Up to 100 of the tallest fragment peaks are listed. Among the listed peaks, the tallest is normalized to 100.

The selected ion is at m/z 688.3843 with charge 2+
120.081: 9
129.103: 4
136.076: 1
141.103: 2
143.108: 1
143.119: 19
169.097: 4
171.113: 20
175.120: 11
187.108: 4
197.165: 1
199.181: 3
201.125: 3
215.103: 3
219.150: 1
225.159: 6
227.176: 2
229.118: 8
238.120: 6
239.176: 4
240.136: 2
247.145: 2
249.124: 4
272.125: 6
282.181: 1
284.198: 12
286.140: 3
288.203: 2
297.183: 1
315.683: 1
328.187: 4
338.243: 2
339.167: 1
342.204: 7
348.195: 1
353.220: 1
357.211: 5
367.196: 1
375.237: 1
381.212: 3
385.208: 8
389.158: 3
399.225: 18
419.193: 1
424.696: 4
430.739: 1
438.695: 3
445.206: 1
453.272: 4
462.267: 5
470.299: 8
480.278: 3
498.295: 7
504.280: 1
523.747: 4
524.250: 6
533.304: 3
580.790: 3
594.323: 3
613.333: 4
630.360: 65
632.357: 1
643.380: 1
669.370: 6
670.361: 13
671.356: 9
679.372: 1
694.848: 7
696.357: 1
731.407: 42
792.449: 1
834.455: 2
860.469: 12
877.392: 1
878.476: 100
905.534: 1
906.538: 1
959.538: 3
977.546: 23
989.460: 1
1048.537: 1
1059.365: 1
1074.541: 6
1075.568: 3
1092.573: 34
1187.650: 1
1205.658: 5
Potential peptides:
* GLLDVFTPASSLR (confidence 99%)
Modifications: none
Chemical formula: C62H102N16O19
Theoretical neutral mass: 1374.7507 Da
Intensity explained: 76%
Protein match: Mitogen-activated protein kinase 13 (MAPK13, O15264)
Position in protein: 86-98
Organism: Homo sapiens
What each peak is:
| m/z | ion |
|---|---|
| 120.081 | imm F |
| 141.103 | int PA-CO |
| 143.119 | a(2) |
| 169.097 | int PA |
| 171.113 | b(2) |
| 175.120 | y(1) |
| 187.108 | int DV-CO |
| 199.181 | int LL-CO |
| 201.125 | int SL |
| 215.103 | int DV |
| 219.150 | int VF-CO |
| 227.176 | int LL |
| 229.118 | int LD |
| 247.145 | int VF |
| 249.124 | int FT |
| 284.198 | b(3) |
| 288.203 | y(2) |
| 315.683 | y(6)²⁺ |
| 328.187 | int LDV |
| 342.204 | int LLD |
| 348.195 | int VFT |
| 375.237 | y(3) |
| 381.212 | b(4)-H2O |
| 399.225 | b(4) |
| 430.739 | y(8)-H2O²⁺ |
| 462.267 | y(4) |
| 470.299 | a(5) |
| 498.295 | b(5) |
| 533.304 | y(5) |
| 594.323 | y(11)-H2O²⁺ |
| 613.333 | y(6)-NH3 |
| 630.360 | y(6) |
| 731.407 | y(7) |
| 860.469 | y(8)-H2O |
| 878.476 | y(8) |
| 959.538 | y(9)-H2O |
| 977.546 | y(9) |
| 1092.573 | y(10) |
| 1187.650 | y(11)-H2O |
| 1205.658 | y(11) |

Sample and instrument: Organism(s): Homo sapiens. Fragmentation = HCD.